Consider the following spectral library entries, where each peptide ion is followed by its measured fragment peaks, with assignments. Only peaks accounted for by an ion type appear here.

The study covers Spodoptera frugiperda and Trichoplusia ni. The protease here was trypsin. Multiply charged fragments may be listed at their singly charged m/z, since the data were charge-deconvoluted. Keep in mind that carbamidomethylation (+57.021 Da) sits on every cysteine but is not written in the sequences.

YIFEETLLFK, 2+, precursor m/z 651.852
> 120.081/315 immonium F
> 129.102/79 y1-H2O
> 130.086/52 y1-NH3
> 136.076/999 immonium Y
> 147.113/118 y1
> 187.144/78 TL-CO internal
> 197.128/16 TL-H2O internal
> 199.180/13 LL-CO internal
> 213.087/25 ET-H2O internal
> 215.139/86 TL internal
> 227.175/26 LL internal
> 231.097/21 ET internal
> 233.165/46 IF-CO internal
> 249.123/70 FE-CO internal
> 249.160/861 a2
> 261.159/37 IF internal
> 277.119/133 FE internal
> 277.154/157 b2
> 294.181/153 y2
> 326.171/47 ETL-H2O internal
> 328.222/37 TLL internal
> 342.129/43 EET-H2O internal
> 344.180/56 ETL internal
> 360.140/32 EET internal
> 390.201/23 IFE internal
> 406.162/68 FEE internal
> 407.265/115 y3
> 457.268/19 ETLL internal
> 473.225/66 EETL internal
> 507.208/64 FEET internal
> 520.348/48 y4
> 621.397/54 y5
> 732.425/12 y6-H2O
> 750.441/87 y6
> 861.472/17 y7-H2O
> 862.450/11 y7-NH3
> 879.481/86 y7
> 1026.549/252 y8
> 1139.623/14 y9
ID confidence: 0.99

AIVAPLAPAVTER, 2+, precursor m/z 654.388
> 141.102/84 AP-CO internal
> 143.118/35 VA-CO internal
> 157.134/390 a2
> 158.093/29 y1-NH3
> 169.097/126 AP internal
> 171.113/48 VA internal
> 173.129/31 VT-CO internal
> 175.119/229 y1
> 183.114/26 VT-H2O internal
> 183.149/170 PL-CO internal
> 185.129/653 b2
> 201.124/57 VT internal
> 211.144/193 PL internal
> 213.160/26 IV internal
> 240.135/42 APA internal
> 282.181/190 APL internal
> 284.197/470 b3
> 353.219/61 APLA internal
> 355.234/46 b4
> 405.210/28 y3
> 450.271/20 PLAPA internal
> 575.315/25 y5
> 672.368/513 y6
> 743.406/236 y7
> 856.490/102 y8
> 936.519/33 y9-NH3
> 953.542/999 y9
> 1007.545/17 y10-NH3
> 1024.580/193 y10
> 1123.659/82 y11
ID confidence: 0.99

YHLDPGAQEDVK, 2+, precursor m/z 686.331
> 110.072/288 immonium H
> 129.102/152 y1-H2O
> 130.086/90 y1-NH3
> 136.076/71 immonium Y
> 147.113/173 y1
> 226.118/38 PGA internal
> 246.181/150 y2
> 273.135/234 a2
> 301.129/999 b2
> 354.177/65 PGAQ internal
> 366.176/109 HLD internal
> 414.214/202 b3
> 483.223/84 PGAQE internal
> 490.252/40 y4
> 529.241/139 b4
> 598.247/248 PGAQED internal
> 601.283/26 y5-NH3
> 604.269/220 b11-H2O(2+)
> 604.796/39 y11(2+)
> 618.305/31 y5
> 746.365/40 y7
> 754.351/40 b7
> 825.407/27 y8-H2O
> 826.395/25 y8-NH3
> 843.420/654 y8
> 958.446/86 y9
> 1071.524/107 y10
ID confidence: 0.99

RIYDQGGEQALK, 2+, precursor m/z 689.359
> 112.087/41 immonium R-NH3
> 129.102/999 y1-H2O
> 130.086/367 y1-NH3
> 136.076/148 immonium Y
> 147.113/630 y1
> 244.093/60 GGE internal
> 260.197/249 y2
> 331.233/101 y3
> 433.255/79 b3
> 442.263/41 y4-NH3
> 459.291/39 y4
> 531.260/37 b4-NH3
> 548.284/428 b4
> 676.341/140 b5
> 680.847/68 prec-NH3(2+)
> 733.364/131 b6
> 790.382/257 b7
> 813.408/44 y8-NH3
> 891.426/91 a8
> 901.412/53 b8-H2O
> 919.425/587 b8
> 1019.492/86 a9
> 1047.481/249 b9
> 1090.528/322 a10
> 1101.502/35 b10-NH3
> 1118.521/551 b10
> 1203.612/231 a11
> 1231.605/144 b11
ID confidence: 0.99

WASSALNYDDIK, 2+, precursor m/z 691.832
> 129.102/200 y1-H2O
> 130.086/128 y1-NH3
> 136.076/102 immonium Y
> 147.113/239 y1
> 157.061/37 SS-H2O internal
> 157.134/37 AL-CO internal
> 159.092/999 immonium W
> 175.072/22 SS internal
> 185.128/32 AL internal
> 200.140/20 LN-CO internal
> 228.098/100 ASS-H2O internal
> 228.134/63 LN internal
> 230.129/401 a2
> 242.186/23 y2-H2O
> 246.109/53 ASS internal
> 258.124/251 b2
> 260.197/230 y2
> 278.114/60 NY internal
> 299.171/34 ALN internal
> 317.144/22 ASSA internal
> 345.153/62 b3
> 359.195/23 SSAL internal
> 375.228/92 y3
> 393.140/26 NYD internal
> 394.125/74 YDD internal
> 462.233/65 ALNY internal
> 490.253/108 y4
> 508.166/99 NYDD internal
> 653.315/131 y5
> 750.330/44 y6-NH3
> 767.357/184 y6
> 880.441/140 y7
> 951.479/84 y8
> 1038.510/88 y9
> 1125.544/225 y10
> 1196.578/98 y11
ID confidence: 0.99

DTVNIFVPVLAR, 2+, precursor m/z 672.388
> 120.081/140 immonium F
> 157.108/13 y1-H2O
> 158.092/23 y1-NH3
> 169.133/38 VP-CO internal
> 173.129/39 TV-CO internal
> 175.119/191 y1
> 183.113/39 TV-H2O internal
> 185.128/12 LA internal
> 186.124/25 VN-CO internal
> 189.087/133 a2
> 197.128/84 VP internal
> 199.071/143 b2-H2O
> 200.139/139 NI-CO internal
> 201.123/56 TV internal
> 214.119/171 VN internal
> 217.082/229 b2
> 219.149/14 FV-CO internal
> 228.134/86 NI internal
> 233.164/14 IF-CO internal
> 246.156/34 y2
> 247.143/14 FV internal
> 261.158/24 IF internal
> 298.139/317 b3-H2O
> 310.212/65 PVL internal
> 315.167/27 TVN internal
> 316.149/67 b3
> 327.203/28 VNI internal
> 342.213/42 y3-NH3
> 359.240/19 y3
> 375.202/53 NIF internal
> 381.247/27 PVLA internal
> 402.199/11 a4
> 412.179/34 b4-H2O
> 413.167/31 b4-NH3
> 430.193/142 b4
> 474.272/11 VNIF internal
> 515.280/12 a5
> 526.253/23 b5-NH3
> 538.334/87 y5-NH3
> 543.276/67 b5
> 555.361/567 y5
> 637.406/16 y6-NH3
> 654.429/304 y6
> 784.477/11 y7-NH3
> 801.497/999 y7
> 914.582/214 y8
> 1011.599/40 y9-NH3
> 1028.622/399 y9
> 1127.697/34 y10
ID confidence: 0.99